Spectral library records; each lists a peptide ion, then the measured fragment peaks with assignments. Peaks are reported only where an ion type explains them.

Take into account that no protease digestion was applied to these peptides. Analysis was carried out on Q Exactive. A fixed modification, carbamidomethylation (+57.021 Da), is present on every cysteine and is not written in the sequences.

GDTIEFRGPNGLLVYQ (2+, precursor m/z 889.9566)
<pre>
147.077: 71% "y1+"
215.139: 16% "int. TI"
274.104: 10% "b3+"
293.113: 16% "y2-NH3+"
310.140: 100% "y2+"
620.312: 9% "b12-H2O++"
629.315: 13% "b12++"
819.398: 13% "b7+"
1087.517: 9% "b10+"
1144.535: 10% "b11+"
1229.625: 13% "a12+"
1257.624: 35% "b12+"
1263.679: 10% "y11+"
1342.715: 23% "a13+"
1370.714: 38% "b13+"
1392.731: 14% "y12+"
1441.782: 54% "a14+"
1469.775: 50% "b14+"
1604.837: 15% "a15+"
1632.843: 5% "b15+"
</pre>
Match confidence: 99%

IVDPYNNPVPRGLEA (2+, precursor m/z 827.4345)
<pre>
185.165: 18% "a2+"
201.087: 7% "y2-H2O+"
213.160: 7% "b2+"
233.128: 16% "int. PY-CO"
261.124: 9% "int. PY"
278.114: 5% "int. YN"
328.186: 6% "b3+"
375.166: 13% "int. PYN"
489.209: 8% "int. PYNN"
545.305: 2% "y5+"
625.329: 3% "y6-NH3+"
642.358: 50% "y6+"
655.331: 3% "y12-NH3++"
663.846: 14% "y12++"
741.425: 6% "y7+"
816.385: 5% "b7+"
838.479: 100% "y8+"
952.523: 27% "y9+"
1049.545: 2% "y10-NH3+"
1066.564: 28% "y10+"
1212.609: 2% "y11-NH3+"
1229.628: 9% "y11+"
1326.682: 52% "y12+"
1441.705: 20% "y13+"
</pre>
Match confidence: 99%